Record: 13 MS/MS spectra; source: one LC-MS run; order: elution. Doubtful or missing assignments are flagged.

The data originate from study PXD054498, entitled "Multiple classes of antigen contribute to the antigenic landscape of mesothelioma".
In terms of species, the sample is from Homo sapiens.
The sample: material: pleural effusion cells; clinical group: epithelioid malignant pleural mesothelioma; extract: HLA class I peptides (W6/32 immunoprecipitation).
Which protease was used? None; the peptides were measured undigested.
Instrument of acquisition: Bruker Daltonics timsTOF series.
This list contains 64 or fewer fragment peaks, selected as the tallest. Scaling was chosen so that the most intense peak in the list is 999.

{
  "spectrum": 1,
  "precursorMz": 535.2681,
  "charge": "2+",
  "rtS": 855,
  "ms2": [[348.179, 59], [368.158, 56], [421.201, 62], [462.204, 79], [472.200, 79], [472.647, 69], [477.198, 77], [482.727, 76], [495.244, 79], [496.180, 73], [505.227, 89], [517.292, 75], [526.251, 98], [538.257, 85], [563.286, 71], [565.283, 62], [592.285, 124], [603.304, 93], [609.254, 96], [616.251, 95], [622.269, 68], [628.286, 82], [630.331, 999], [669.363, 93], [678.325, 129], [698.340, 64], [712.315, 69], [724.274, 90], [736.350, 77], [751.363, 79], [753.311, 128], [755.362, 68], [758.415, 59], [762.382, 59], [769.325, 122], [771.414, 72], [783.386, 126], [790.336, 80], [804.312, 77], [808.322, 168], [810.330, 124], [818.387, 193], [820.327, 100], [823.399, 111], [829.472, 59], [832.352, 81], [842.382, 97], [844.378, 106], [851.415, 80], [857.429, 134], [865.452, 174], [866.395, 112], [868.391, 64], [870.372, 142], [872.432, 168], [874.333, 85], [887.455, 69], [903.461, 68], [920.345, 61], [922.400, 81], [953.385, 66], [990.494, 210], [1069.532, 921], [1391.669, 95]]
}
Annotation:
* 630.331 = y5+
* 758.415 = y6+
* 829.472 = y7+
* 865.452 = b8+
* 526.251 = precursor-H2O++
* 1069.532 = precursor+
Possible sequences:
1. [Gln->pyro-Glu]-QEAKPRATW [highly likely]
Calculated monoisotopic mass: 1068.5352 Da

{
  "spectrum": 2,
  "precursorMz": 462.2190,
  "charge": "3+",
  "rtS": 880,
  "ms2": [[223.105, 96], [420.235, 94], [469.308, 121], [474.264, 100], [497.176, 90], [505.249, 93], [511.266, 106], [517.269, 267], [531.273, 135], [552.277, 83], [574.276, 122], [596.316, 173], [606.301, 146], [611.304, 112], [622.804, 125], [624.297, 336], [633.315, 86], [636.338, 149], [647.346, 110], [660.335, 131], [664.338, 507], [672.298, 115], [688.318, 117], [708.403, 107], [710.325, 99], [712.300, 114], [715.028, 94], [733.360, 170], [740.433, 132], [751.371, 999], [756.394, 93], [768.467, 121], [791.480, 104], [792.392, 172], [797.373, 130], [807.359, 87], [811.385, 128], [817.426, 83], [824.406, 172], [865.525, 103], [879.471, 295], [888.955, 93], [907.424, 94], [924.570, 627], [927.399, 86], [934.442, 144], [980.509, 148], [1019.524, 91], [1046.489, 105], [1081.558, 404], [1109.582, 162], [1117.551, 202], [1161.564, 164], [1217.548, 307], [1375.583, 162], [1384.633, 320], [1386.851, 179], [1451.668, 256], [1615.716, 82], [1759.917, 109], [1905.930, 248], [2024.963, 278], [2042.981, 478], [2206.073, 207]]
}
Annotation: none made
Possible sequences: no peptide assigned

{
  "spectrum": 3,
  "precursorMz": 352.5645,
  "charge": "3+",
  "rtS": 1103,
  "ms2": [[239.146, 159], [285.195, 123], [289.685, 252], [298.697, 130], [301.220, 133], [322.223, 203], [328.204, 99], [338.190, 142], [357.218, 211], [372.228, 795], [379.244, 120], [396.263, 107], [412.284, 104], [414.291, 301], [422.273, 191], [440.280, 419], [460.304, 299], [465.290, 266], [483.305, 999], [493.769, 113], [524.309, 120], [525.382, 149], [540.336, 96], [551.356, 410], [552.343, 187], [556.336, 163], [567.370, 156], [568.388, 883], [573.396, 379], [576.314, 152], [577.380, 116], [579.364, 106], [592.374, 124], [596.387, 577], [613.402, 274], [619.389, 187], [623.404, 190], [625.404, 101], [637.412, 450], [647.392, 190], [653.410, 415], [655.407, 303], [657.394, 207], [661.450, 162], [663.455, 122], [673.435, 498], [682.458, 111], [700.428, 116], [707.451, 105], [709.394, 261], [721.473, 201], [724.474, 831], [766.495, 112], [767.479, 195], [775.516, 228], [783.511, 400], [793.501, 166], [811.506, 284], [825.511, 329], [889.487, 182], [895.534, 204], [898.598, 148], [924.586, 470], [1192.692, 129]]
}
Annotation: none made
Possible sequences: unknown

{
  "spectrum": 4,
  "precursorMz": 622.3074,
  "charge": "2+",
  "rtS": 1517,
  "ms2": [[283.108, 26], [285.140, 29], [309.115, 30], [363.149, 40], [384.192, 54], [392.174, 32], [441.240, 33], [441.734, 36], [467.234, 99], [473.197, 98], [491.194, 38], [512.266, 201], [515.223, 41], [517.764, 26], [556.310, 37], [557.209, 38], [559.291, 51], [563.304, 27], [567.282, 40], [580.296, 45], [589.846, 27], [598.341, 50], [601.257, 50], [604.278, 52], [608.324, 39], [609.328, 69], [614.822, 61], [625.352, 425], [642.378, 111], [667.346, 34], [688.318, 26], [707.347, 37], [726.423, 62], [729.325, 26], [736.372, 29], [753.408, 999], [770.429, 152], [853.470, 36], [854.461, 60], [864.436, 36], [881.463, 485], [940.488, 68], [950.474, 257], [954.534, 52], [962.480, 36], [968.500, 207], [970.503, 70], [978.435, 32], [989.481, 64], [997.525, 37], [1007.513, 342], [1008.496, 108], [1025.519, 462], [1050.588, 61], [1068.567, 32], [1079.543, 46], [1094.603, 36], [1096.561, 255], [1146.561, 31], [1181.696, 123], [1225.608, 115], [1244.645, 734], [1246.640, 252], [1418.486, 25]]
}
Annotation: none made
Possible sequences: no confident match

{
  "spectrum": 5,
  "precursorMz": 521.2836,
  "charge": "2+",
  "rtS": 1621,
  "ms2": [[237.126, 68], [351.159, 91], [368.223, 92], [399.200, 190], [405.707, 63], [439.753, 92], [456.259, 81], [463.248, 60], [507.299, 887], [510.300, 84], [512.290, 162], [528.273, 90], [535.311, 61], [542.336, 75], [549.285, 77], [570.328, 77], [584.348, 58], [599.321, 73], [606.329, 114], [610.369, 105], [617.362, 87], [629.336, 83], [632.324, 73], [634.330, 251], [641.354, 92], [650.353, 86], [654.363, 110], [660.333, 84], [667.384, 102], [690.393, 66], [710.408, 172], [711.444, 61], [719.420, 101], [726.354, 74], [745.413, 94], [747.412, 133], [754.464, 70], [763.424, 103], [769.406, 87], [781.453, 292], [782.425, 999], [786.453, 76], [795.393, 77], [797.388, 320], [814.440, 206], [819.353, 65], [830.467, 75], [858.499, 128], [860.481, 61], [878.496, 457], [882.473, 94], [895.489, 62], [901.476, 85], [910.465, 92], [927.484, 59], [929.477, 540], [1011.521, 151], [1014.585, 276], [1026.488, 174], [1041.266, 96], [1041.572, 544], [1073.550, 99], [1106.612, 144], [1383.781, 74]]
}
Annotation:
* 510.300 = y5+
* 710.408 = y7+
* 781.453 = y8+
* 878.496 = y9+
* 439.753 = y9++
* 726.354 = b7+
* 797.388 = b8+
* 399.200 = b8++
* 910.465 = b9+
* 763.424 = y8-H2O+
* 860.481 = y9-H2O+
* 882.473 = a9+
* 512.290 = precursor-H2O++
* 1041.572 = precursor+
Possible sequences:
1. YPATVHGALL [almost certain]
Calculated monoisotopic mass: 1040.5655 Da

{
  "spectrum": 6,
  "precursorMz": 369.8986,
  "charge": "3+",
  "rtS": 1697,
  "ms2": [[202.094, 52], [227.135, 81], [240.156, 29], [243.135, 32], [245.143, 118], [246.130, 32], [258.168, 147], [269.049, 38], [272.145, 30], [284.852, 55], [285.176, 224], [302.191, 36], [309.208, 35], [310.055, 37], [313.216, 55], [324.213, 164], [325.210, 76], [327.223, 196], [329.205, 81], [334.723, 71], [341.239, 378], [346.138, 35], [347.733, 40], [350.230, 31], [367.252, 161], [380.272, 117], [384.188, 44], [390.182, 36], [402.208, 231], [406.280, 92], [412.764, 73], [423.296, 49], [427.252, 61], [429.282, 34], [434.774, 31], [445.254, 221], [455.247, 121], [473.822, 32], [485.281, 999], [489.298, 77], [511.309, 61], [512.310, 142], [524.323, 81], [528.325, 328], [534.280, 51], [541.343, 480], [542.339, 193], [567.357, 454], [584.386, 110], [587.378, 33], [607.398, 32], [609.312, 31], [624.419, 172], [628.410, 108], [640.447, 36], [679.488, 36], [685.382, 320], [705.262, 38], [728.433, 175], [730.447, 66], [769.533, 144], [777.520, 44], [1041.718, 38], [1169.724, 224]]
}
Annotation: none made
Possible sequences: unassigned

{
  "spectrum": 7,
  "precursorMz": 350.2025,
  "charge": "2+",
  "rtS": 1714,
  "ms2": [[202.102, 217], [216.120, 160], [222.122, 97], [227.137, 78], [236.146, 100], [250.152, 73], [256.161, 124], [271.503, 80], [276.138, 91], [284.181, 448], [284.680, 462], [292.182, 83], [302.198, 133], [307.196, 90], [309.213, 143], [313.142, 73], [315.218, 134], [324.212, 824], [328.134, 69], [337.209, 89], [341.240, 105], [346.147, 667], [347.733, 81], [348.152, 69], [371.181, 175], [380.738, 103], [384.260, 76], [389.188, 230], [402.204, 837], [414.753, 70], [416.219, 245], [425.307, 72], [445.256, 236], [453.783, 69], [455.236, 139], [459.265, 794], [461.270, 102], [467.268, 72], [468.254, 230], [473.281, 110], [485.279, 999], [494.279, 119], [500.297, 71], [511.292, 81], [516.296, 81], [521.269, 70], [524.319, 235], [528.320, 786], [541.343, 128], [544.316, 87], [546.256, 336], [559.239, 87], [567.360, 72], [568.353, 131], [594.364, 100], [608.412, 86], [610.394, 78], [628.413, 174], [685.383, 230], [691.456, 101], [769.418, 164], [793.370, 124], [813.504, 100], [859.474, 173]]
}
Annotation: none made
Possible sequences: unidentified

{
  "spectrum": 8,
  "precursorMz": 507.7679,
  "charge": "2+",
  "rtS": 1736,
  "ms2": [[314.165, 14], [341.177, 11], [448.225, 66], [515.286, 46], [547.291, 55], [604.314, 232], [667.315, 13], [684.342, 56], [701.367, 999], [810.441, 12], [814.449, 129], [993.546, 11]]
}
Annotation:
* 314.165 = y3+
* 547.291 = b4+
* 604.314 = b5+
* 701.367 = b6+
* 448.225 = b8++
* 684.342 = b6-NH3+
Possible sequences:
1. LRYNGPPPT [more likely than not]

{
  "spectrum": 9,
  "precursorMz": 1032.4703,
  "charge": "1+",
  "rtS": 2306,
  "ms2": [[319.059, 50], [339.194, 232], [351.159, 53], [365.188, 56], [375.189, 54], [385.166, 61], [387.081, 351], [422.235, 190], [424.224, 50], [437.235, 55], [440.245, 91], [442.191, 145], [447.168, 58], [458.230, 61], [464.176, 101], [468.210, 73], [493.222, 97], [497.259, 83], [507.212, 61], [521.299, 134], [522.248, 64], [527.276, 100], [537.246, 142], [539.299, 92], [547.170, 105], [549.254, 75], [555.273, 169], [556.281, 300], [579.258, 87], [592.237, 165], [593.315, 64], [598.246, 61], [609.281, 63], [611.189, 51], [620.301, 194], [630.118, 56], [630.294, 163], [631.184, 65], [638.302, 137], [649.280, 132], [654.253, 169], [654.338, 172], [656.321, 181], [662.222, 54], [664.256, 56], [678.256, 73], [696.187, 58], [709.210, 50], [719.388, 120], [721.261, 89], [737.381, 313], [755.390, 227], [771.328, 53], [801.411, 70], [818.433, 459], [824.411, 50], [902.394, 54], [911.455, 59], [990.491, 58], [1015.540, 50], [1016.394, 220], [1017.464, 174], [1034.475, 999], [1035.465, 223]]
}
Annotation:
* 424.224 = y3+
* 824.411 = y7+
* 609.281 = b6+
* 737.381 = b7+
* 464.176 = b5-NH3+
* 592.237 = b6-NH3+
Possible sequences:
1. [Gln->pyro-Glu]-QPQSGQKNY [more likely than not]
2. PGTKGWAGDSG [less likely]
Different peptides fit this precursor.

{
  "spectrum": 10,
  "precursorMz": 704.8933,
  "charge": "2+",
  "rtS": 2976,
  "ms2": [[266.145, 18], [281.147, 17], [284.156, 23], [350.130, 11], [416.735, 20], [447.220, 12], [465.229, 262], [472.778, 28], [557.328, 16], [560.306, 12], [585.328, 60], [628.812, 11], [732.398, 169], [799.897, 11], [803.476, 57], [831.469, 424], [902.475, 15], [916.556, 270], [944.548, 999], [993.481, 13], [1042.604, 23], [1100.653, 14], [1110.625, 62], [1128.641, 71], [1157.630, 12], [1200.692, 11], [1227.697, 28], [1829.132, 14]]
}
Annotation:
* 281.147 = y2+
* 465.229 = y4+
* 585.328 = b5+
* 732.398 = b6+
* 831.469 = b7+
* 944.548 = b8+
* 472.778 = b8++
* 1128.641 = b10+
* 1227.697 = b11+
* 447.220 = y4-H2O+
* 560.306 = y5-H2O+
* 1110.625 = b10-H2O+
* 557.328 = a5+
* 803.476 = a7+
* 916.556 = a8+
* 266.145 = internal-PSV-H2O
* 284.156 = internal-PSV
Possible sequences:
1. RVISEFVIPSVY [highly likely]
Calculated monoisotopic mass: 1407.7762 Da

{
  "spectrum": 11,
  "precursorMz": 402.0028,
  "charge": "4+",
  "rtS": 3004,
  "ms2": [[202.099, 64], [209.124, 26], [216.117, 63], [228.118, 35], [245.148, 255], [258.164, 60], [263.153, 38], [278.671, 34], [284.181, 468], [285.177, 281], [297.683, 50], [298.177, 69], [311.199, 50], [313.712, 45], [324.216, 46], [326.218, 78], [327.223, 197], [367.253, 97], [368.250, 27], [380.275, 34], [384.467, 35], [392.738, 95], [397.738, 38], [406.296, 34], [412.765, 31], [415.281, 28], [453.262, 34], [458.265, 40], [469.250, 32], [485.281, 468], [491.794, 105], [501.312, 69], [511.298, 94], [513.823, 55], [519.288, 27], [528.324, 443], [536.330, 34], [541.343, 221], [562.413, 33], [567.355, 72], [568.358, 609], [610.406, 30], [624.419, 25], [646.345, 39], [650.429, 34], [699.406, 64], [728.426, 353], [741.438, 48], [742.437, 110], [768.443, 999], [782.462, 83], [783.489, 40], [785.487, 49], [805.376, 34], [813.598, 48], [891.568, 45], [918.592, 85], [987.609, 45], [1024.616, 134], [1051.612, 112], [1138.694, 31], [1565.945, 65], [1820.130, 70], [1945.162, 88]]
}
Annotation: none made
Possible sequences: unknown

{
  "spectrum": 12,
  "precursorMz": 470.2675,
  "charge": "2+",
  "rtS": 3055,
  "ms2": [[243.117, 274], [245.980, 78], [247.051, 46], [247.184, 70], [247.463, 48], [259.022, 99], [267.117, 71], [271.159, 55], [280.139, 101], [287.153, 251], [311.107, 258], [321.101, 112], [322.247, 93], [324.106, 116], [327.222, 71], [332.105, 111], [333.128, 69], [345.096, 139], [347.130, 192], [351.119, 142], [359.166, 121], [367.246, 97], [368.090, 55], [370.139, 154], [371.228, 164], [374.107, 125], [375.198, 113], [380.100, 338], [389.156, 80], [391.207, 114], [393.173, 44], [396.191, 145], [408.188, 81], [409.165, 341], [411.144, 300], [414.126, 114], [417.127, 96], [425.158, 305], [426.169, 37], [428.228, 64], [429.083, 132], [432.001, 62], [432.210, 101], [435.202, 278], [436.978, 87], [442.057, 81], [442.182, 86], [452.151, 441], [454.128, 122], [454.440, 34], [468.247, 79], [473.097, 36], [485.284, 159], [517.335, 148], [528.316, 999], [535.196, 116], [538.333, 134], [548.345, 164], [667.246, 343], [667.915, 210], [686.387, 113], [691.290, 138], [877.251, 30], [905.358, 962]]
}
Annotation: none made
Possible sequences: no peptide assigned

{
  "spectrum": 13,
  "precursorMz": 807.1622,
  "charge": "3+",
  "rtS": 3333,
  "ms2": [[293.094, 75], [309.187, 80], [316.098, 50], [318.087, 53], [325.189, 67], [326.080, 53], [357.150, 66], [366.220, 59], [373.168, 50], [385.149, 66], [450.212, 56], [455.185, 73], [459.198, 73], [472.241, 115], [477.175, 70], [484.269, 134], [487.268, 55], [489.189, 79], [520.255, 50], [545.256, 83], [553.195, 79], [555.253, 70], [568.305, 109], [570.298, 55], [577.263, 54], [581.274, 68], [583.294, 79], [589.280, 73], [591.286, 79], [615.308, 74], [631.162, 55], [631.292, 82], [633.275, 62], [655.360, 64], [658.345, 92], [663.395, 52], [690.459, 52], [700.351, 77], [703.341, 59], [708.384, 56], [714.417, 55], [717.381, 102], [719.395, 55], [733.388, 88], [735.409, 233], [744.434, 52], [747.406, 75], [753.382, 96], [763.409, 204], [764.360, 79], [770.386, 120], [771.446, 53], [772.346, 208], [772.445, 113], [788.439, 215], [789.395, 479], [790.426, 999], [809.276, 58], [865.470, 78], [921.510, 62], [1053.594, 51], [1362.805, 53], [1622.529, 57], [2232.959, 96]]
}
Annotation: none made
Possible sequences: none found